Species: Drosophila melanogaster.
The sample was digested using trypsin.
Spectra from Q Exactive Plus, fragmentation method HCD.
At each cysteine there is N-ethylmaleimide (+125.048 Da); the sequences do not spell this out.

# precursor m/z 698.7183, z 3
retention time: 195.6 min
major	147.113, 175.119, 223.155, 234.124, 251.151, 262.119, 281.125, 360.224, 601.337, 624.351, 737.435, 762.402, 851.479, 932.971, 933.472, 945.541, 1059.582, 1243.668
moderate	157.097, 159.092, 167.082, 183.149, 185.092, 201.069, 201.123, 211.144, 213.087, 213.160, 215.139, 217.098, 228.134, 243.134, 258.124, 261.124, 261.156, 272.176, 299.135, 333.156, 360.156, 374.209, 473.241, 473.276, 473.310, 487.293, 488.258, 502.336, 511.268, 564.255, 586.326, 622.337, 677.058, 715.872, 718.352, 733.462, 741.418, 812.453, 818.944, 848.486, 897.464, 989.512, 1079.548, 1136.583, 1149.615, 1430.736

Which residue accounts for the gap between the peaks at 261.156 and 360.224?
The spacing of 99.068 matches valine (V), whose residue mass is 99.068.

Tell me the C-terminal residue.
K, lysine.

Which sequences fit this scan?
- HLPYLLNPSNPDFLIVNK	99%

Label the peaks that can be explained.
- b7, 851.48
- y8, 945.54
- b2, 251.15
- b5, 624.35
- b6, 737.44
- a2, 223.16
- y9, 1059.58
- internal NPS-H2O, 281.13
- y3, 360.22
- y1, 147.11
- y11, 1243.67
- internal PYLLN, 601.34
- y11²⁺, 622.34
- y2, 261.16
- internal LN, 228.13
- y8²⁺, 473.28
- y6, 733.46
- internal LPY, 374.21
- internal NPS, 299.14
- b4, 511.27
- y4, 473.31
- internal PDFLI, 586.33
- internal PS-CO, 157.10
- internal LP, 211.14
- internal PD, 213.09
- internal PS-H2O, 167.08
- internal PDFL, 473.24
- internal PY, 261.12
- y7, 848.49
- b10, 1149.62
- internal PS, 185.09
- internal PDF, 360.16
- internal LPYL, 487.29
- internal LP-CO, 183.15
- internal IV, 213.16

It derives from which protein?
Zizimin, isoform K (Ziz, M9PCG3), residues 1099 to 1116.

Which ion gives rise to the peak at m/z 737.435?
That peak, m/z 737.435, is b6: the first 6 residues (HLPYLL), charge 1+.

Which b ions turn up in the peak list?
b2, b4, b5, b6, b7 and b10.

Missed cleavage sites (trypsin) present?
Zero.